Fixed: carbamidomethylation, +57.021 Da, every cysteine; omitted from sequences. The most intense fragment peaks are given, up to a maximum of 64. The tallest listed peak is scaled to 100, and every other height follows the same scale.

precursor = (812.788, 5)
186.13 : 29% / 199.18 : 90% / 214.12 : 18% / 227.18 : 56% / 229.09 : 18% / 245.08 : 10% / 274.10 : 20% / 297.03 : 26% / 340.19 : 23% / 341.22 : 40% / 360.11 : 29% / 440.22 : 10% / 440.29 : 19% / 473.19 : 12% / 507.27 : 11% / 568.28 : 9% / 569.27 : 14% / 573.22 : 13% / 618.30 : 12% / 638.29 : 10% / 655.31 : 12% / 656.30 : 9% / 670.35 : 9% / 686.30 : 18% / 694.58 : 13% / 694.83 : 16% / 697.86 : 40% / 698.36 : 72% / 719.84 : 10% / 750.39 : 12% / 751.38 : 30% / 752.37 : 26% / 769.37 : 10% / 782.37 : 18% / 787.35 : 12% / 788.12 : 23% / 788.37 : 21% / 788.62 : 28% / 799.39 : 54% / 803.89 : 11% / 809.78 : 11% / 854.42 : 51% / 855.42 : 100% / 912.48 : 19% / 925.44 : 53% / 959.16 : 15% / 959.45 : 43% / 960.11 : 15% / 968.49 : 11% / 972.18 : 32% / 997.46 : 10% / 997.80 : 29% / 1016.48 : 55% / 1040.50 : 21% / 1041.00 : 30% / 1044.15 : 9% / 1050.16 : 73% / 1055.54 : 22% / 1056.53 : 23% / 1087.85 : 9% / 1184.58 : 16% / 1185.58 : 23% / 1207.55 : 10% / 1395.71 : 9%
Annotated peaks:
mz,ion
199.18,a2
227.18,b2
274.10,internal TGD
341.22,b3
360.11,internal DDE
440.29,b4
473.19,internal DDEI
656.30,y5-H2O
670.35,b6
782.37,b7-NH3
799.39,b7
912.48,b8
925.44,y23^3+
997.46,y25^3+
997.80,y25^3+ isotope
1016.48,y26^3+
1040.50,y17^2+
1041.00,y17^2+ isotope
1050.16,y27^3+
1087.85,y28^3+
1185.58,b11
1207.55,y31^3+
Assignment: IINVDDEITGDTPMESHLPMPAIEHEHLNHYNSYK, 90%
PTMs: none; Matched intensity: 43%; Protein: Leucine-rich repeat-containing protein 4C (LRRC4C, Q9HCJ2); Protein positions: 568-602; Protein's organism: Homo sapiens
Probable second peptide in the scan: NNPIESIPSYAFNR (2+), giving b2 229.09, y4 507.27, b5 568.28, b6 655.31, y7 854.42

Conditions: In terms of species, the sample is from Homo sapiens. Peptide fragmentation: HCD.